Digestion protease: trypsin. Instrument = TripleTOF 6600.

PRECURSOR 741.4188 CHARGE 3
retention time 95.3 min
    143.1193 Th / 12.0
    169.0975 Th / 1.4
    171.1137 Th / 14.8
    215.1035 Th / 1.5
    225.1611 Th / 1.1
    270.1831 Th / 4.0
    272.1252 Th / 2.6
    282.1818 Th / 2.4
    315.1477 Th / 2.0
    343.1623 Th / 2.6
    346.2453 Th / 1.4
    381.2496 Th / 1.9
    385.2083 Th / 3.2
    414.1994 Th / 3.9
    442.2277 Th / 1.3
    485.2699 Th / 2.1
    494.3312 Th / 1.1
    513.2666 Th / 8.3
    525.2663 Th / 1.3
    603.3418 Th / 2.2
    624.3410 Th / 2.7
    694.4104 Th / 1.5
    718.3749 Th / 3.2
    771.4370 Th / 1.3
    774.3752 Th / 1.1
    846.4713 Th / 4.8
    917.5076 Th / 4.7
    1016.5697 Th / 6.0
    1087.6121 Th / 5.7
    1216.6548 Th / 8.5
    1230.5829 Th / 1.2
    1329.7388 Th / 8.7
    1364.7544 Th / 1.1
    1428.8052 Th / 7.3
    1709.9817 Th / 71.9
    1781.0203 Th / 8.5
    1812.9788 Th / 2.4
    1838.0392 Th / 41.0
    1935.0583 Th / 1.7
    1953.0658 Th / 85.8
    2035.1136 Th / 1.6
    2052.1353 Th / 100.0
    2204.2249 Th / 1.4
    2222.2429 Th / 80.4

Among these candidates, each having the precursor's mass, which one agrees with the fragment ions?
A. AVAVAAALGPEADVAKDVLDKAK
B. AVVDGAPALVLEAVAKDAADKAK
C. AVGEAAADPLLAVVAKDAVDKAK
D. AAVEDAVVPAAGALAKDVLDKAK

Candidate B: AVVDGAPALVLEAVAKDAADKAK.

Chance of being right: 99%
Annotation: 2052.1353 [y21], 1953.0658 [y20], 2222.2429 [parent], 1709.9817 [y17], 1838.0392 [y19], 171.1137 [b2], 143.1193 [a2], 1329.7388 [y13], 1781.0203 [y18], 1216.6548 [y12], 513.2666 [b6], 1428.8052 [y14], 1016.5697 [y10], 1087.6121 [y11], 846.4713 [y8], 917.5076 [y9], 270.1831 [b3], 385.2083 [b4], 718.3749 [y7], 343.1623 [internal VDGA], 272.1252 [internal VDG], 282.1818 [internal PAL], 603.3418 [y6], 485.2699 [a6], 381.2496 [internal PALV], 1935.0583 [y20-H2O], 2035.1136 [y21-NH3], 215.1035 [internal VD], 169.0975 [internal AP], 346.2453 [y3], 442.2277 [b5], 494.3312 [internal PALVL]